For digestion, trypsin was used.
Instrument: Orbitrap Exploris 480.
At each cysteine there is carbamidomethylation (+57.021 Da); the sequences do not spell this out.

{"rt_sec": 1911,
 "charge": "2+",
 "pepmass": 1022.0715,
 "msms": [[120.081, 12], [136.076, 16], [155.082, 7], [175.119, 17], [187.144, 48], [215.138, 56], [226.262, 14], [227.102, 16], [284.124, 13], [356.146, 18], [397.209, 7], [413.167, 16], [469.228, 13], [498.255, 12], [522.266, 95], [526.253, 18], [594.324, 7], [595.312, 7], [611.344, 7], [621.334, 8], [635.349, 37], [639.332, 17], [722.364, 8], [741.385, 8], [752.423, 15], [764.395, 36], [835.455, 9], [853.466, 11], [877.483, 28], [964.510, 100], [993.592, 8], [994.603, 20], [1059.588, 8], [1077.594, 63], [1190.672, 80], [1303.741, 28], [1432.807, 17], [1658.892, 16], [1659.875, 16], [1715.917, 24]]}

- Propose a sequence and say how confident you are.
  TLLGPEEILLSIEIPYSR (99%)

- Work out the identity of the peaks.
  964.510 is y_8, 522.266 is y_4, 1190.672 is y_10, 1077.594 is y_9, 215.138 is b_2, 187.144 is a_2, 635.349 is y_5, 764.395 is y_6, 1303.741 is y_11, 877.483 is y_7, 1715.917 is y_15, 356.146 is internal PEE, 175.119 is y_1, 1432.807 is y_12, 413.167 is internal GPEE, 227.102 is internal PE, 136.076 is immonium Y, 1658.892 is y_14, 284.124 is internal GPE, 469.228 is internal PEEI, 853.466 is b_8, 835.455 is b_8-H2O, 722.364 is b_7-H2O, 1059.588 is y_9-H2O, 611.344 is b_6, 155.082 is internal GP, 397.209 is internal LGPE

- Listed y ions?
  y1, y4, y5, y6, y7, y8, y9, y10, y11, y12, y14 and y15.

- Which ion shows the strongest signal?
  The peak at m/z 964.510 is y_8: the last 8 residues (SIEIPYSR), charge 1+.